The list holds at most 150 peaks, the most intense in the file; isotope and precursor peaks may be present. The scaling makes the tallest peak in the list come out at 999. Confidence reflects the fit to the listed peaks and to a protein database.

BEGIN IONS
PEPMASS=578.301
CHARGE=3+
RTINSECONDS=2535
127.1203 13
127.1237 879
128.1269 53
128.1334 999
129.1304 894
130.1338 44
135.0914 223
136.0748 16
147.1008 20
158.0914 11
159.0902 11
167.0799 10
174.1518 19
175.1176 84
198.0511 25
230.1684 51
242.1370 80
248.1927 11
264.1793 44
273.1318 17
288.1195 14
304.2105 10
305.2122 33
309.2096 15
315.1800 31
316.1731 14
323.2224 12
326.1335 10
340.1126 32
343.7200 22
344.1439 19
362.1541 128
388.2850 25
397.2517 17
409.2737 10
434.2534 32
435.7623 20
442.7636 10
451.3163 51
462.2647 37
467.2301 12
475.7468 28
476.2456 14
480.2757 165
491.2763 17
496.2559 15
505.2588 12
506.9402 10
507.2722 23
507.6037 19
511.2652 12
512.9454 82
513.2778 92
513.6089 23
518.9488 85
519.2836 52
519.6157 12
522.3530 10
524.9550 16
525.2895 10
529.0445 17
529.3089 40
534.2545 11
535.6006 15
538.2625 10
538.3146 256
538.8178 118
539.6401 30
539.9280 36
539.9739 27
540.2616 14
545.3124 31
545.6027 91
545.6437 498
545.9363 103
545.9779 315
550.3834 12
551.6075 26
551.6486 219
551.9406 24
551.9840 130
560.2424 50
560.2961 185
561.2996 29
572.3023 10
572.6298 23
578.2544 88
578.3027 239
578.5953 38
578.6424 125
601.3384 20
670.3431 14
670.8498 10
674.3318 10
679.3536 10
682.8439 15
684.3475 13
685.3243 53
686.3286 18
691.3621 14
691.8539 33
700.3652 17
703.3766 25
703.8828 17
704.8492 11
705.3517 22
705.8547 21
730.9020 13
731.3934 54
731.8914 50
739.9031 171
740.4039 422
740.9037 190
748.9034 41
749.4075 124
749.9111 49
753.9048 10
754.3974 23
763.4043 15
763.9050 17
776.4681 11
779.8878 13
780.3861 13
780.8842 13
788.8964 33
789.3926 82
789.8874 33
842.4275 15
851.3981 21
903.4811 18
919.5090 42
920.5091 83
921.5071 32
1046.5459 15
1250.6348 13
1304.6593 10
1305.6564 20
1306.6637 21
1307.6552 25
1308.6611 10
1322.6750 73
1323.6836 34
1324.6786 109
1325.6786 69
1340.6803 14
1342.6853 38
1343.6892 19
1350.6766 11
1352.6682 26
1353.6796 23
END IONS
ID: (+304.21)-EGS(+79.97)PANWK(+304.21)R
Confidence: 0.99
Also possible: none
Calculated monoisotopic mass: 1731.8955 Da | Backbone bonds with an ion: 6 of 8 | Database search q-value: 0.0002 | Order taken from the database: P4-N6
Explained peaks:
175.1176  y(1)
304.2105  y(2)(2+)
397.2517  y(3)(2+)
538.3146  y(6)(2+)
434.2534  b(1)
491.2763  b(2)
779.8878  b(8)(2+)
158.0914  y(1)-NH3
776.4681  y(3)-NH3
601.3384  y(8)-H3PO4(2+)
560.2961  b(3)-H3PO4
842.4275  b(6)-H3PO4
730.9020  b(8)-H3PO4(2+)
545.6437  p-H3PO4(3+)
572.3023  p-H2O(3+)
572.6298  p-NH3(3+)
578.3027  p(3+)
159.0902  Imm-W
305.2122  tag ion
127.1203  reporter
127.1237  reporter
128.1269  reporter
128.1334  reporter
129.1304  reporter
130.1338  reporter
538.8178  y(6)(2+) iso1
545.9779  p-H3PO4(3+) iso1
561.2996  b(3)-H3PO4 iso1
578.6424  p(3+) iso1
780.3861  b(8)(2+) iso1
780.8842  b(8)(2+) iso2

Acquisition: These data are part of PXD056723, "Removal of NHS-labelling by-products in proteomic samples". The study's record names Homo sapiens and Bos taurus. Conditions of this sample: strain: Expi293; material: cell line tryptic peptides; treatment: pooled quench conditions; extract: phosphopeptide enriched (Zr IMAC); pooled channels: Tris, hydroxylamine, methylamine quench. Proteins were subjected to digestion with trypsin. MS/MS on Orbitrap Ascend, fragmentation by HCD.